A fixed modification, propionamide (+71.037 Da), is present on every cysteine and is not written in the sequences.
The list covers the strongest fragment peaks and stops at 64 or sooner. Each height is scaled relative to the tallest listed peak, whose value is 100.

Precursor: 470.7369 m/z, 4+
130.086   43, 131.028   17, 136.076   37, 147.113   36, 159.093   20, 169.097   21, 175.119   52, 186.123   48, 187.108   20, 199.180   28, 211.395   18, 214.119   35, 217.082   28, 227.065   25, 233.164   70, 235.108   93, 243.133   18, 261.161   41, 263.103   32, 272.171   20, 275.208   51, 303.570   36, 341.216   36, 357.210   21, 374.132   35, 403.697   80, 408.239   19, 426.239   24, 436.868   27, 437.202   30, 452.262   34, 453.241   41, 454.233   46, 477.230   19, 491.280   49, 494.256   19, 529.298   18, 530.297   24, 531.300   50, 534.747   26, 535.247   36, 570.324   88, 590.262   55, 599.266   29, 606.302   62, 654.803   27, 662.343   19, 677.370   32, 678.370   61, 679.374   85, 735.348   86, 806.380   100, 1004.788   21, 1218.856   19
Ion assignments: y1 = 147.113, y2 = 275.208, y4 = 491.280, y5 = 606.302, y6 = 735.348, y7 = 806.380, y7^2 = 403.697, y8^2 = 477.230, y9^2 = 534.747, y10^2 = 599.266, b2 = 214.119, b5 = 570.324, y1-NH3 = 130.086, y10-H2O^2 = 590.262, b4-H2O = 453.241, b4-NH3 = 454.233, a2 = 186.123, internal SE = 217.082, internal DF-CO = 235.108, internal LE = 243.133, internal DF = 263.103, internal VKE = 357.210
Rank 1: NVKEVLEDFAEDSEKK 99%
Mods: none; Precursor error: -1.4 ppm; Explained intensity: 52%; Backbone bonds with an ion: 11 of 15; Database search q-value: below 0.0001; From protein: Dynamin-like GTPase OPA1, mitochondrial (OPA1, A0A3Q1LJL3); Residues: 980-995; Precursor neutral mass: 1878.918 Da; Stretches of unproven order: N1-V2, K3-V5, S13-E14

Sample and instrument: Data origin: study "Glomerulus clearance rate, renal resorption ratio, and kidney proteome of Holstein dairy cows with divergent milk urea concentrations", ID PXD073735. The sample was sourced from Bos taurus. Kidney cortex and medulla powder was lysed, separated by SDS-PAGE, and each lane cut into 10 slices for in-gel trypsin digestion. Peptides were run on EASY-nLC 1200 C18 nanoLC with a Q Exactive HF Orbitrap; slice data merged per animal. Sample conditions: strain: German Holstein; material: kidney cortex and medulla; medium: total mixed ration, 15% crude protein. Proteins were cut into peptides with trypsin. These spectra were measured on Q Exactive HF.